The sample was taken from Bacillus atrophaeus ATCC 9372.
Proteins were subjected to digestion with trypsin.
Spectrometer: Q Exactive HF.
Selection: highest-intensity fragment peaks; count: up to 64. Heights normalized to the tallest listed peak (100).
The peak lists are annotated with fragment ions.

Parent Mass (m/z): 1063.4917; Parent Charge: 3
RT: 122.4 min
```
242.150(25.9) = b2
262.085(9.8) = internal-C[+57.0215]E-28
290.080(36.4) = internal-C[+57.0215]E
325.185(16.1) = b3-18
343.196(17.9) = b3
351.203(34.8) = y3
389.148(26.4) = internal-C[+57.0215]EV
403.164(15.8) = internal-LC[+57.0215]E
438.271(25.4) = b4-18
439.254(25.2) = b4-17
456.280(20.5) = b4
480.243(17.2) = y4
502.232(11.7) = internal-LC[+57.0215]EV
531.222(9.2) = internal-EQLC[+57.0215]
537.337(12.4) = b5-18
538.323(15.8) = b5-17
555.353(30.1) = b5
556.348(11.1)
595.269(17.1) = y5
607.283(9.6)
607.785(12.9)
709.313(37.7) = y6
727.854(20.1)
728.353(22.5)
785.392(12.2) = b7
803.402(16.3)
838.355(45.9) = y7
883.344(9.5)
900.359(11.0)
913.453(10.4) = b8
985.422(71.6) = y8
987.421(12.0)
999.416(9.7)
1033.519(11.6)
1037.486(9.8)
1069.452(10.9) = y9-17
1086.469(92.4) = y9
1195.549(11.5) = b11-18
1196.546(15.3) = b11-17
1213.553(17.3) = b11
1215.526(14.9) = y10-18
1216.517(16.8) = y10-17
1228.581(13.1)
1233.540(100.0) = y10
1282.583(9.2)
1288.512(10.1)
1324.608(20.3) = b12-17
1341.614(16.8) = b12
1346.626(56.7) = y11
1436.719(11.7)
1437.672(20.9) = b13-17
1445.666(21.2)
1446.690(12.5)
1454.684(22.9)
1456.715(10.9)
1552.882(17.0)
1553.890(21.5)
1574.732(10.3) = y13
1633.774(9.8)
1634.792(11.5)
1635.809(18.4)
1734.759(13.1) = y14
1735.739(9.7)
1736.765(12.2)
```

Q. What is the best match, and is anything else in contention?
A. QITIVDDQGNEQLC[+57.0215]EVLFTFENDEFGK - 0.99

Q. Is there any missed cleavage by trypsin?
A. No missed cleavages.

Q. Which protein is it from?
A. UPF0473 protein BATR1942_11405 (BATR1942_11405, A0ABN3ZG01), residues 7 to 33.

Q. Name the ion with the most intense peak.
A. The peak at m/z 1233.540 is the ion y10, which here means the last 10 residues (FTFENDEFGK), charge 1+.